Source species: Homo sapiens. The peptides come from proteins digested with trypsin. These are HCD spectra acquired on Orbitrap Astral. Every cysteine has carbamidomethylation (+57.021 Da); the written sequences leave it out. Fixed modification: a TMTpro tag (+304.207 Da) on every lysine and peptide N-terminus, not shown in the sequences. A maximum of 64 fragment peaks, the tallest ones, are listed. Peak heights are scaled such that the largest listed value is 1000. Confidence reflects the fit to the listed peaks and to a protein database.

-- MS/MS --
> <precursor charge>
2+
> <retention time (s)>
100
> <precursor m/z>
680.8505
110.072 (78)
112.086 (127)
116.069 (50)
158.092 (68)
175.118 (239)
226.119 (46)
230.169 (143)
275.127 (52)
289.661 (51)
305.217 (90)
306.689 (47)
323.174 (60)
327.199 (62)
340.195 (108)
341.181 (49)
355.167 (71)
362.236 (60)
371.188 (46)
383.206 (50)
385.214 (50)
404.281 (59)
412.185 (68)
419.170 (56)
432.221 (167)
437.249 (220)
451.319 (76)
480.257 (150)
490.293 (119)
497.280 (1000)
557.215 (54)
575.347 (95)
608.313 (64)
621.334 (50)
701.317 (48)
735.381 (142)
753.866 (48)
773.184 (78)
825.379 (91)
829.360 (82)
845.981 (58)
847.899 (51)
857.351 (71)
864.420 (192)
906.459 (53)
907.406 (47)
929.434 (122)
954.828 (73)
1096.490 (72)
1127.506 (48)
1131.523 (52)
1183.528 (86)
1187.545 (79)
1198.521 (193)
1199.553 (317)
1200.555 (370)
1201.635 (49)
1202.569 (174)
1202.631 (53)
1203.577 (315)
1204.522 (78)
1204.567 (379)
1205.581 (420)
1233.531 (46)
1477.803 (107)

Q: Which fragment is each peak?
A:
  175.118 y1 +R
  497.280 y5
  362.236 b1 +G
  490.293 b2 +Q
  621.334 b3 +M
  735.381 b4 +N
  864.420 b5 +E
  158.092 y1-NH3
  383.206 y4-NH3
  480.257 y5-NH3
  608.313 y6-H2O
  226.119 internal PGA
  112.086 R-NH3 immonium

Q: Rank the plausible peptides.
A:
#1 GQMNEPPGAR [99%]

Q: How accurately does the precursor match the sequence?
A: That is an error of -1.9 ppm, since the calculated m/z is 680.8518.